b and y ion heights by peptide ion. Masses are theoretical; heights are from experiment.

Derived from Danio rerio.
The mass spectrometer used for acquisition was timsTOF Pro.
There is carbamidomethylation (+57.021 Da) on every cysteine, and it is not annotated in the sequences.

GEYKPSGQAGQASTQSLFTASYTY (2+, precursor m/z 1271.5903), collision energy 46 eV
350.135: 6924 b3
478.230: 2820 b4
533.224: 9487 y4
604.261: 7690 y5
662.314: 2563 b6
705.309: 8203 y6
847.394: 8716 b8
852.377: 10000 y7
918.432: 5386 b9
1052.494: 2307 y9
1174.549: 5386 b12
1261.581: 4871 b13
1368.632: 2307 y12
1490.687: 2307 b15

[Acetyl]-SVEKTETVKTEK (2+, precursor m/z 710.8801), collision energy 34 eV
229.118: 3154 b2
358.161: 1208 b3
486.256: 1410 b4
587.304: 1343 b5
604.366: 739 y5
705.414: 3557 y6
716.346: 2416 b6
834.457: 2416 y7
935.504: 10000 y8
1192.642: 1677 y10

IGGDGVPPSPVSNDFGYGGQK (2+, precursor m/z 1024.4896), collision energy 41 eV
275.171: 5083 y2
332.193: 7119 y3
343.161: 4238 b4
389.214: 7964 y4
400.183: 3389 b5
499.251: 5083 b6
552.278: 6440 y5
596.304: 10000 b7
609.299: 7456 y6
780.389: 10000 b9
871.394: 6104 y8
1072.469: 6777 y10
1268.591: 7798 y12